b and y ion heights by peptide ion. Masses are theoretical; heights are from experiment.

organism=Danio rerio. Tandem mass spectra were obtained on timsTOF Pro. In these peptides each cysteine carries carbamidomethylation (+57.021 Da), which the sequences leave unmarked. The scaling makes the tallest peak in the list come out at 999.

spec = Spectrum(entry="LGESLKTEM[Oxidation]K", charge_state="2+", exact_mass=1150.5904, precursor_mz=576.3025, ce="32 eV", masses=[294.1482,300.1554,387.1874,423.1908,500.2715,524.2385,628.3665,652.3334,729.4141,765.4175,852.4495,858.4567,981.4921,1005.4921,1038.5135], heights=[486,866,504,416,778,813,566,699,557,486,999,734,274,159,195], ann=["y2","b3","b4","y3","b5","y4","b6","y5","b7","y6","y7","b8","y8","b9","y9"])

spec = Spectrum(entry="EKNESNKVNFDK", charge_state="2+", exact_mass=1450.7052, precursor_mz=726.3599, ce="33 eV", masses=[258.1448,262.1397,372.1878,409.2082,501.2303,523.2511,622.3195,750.4145,864.4574,1080.5320,1194.5750], heights=[932,450,999,450,516,699,633,649,533,350,483], ann=["b2","y2","b3","y3","b4","y4","y5","y6","y7","y9","y10"])

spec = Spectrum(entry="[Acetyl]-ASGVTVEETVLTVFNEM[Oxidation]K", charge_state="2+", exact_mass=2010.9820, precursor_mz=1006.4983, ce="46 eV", masses=[258.1085,294.1482,357.1768,423.1908,458.2245,537.2337,557.2930,684.3021,686.3356,783.3705,815.3781,884.4182,916.4258,997.5023,1015.4943,1096.5707,1128.5782,1197.6184,1229.6260,1326.6610,1328.6943,1455.7036,1554.7720,1655.8197], heights=[262,160,999,275,431,447,606,974,473,570,268,693,104,760,140,183,127,187,90,69,39,112,35,83], ann=["b3","y2","b4","y3","b5","y4","b6","y5","b7","y6","b8","y7","b9","y8","b10","y9","b11","y10","b12","y11","b13","y12","y13","y14"])

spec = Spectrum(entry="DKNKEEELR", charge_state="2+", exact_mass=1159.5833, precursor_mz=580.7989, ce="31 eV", masses=[244.1292,288.2030,358.1721,417.2456,486.2671,546.2882,615.3097,675.3308,744.3522,803.4258,873.3948,917.4687,986.4789,1045.5636], heights=[236,349,230,307,189,940,230,999,207,591,242,757,65,130], ann=["b2","y2","b3","y3","b4","y4","b5","y5","b6","y6","b7","y7","b8","y8"])

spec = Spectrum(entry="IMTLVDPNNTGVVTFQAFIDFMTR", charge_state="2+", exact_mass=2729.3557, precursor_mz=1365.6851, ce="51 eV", masses=[276.1666,346.1795,407.2071,459.2636,554.2755,558.3320,669.3025,673.3589,782.3865,884.4546,929.4550,998.4976,1000.4921,1099.5452,1128.5507,1156.5667,1255.6351,1275.6190,1354.7035,1475.7351], heights=[666,916,500,262,987,333,999,452,285,131,166,107,262,297,107,131,725,535,797,606], ann=["y2","b3","y3","b4","y4","b5","y5","b6","y6","b8","y7","b9","y8","b10","y9","b11","b12","y10","b13","y12"])

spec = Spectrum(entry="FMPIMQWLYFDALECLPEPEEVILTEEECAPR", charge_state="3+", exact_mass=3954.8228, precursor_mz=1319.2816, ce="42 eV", masses=[272.1717,343.2088,489.2530,503.2395,620.2935,632.2820,723.3506,748.3521,761.3246,836.3984,890.3672,934.4314,949.4460,991.4149,1005.9880,1047.5155,1086.0034,1104.4990,1150.5247,1207.0668,1210.5787,1217.5830,1300.0988,1316.6515,1357.6472,1455.1647,1604.7463], heights=[776,646,411,341,106,341,564,106,529,999,470,118,529,306,658,282,611,388,423,540,435,435,494,341,447,494,458], ann=["y2","y3","b4","y4","b5","y5","y12^2","b6","y6","y14^2","y7","b7","y16^2","y8","y17^2","b8","y18^2","y9","y19^2","y20^2","b9","y10","y22^2","y11","b10","y24^2","y26^2"])

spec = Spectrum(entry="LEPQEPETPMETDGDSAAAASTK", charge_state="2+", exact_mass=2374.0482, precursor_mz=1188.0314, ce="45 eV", masses=[248.1605,335.1925,406.2296,468.2453,477.2668,597.2878,619.3409,694.3406,706.3730,823.3832,878.4214,924.4309,993.4484,1223.5386,1451.6318], heights=[340,681,102,624,511,999,624,329,545,420,443,329,125,102,227], ann=["y2","y3","y4","b4","y5","b5","y7","b6","y8","b7","y10","b8","y11","y13","y15"])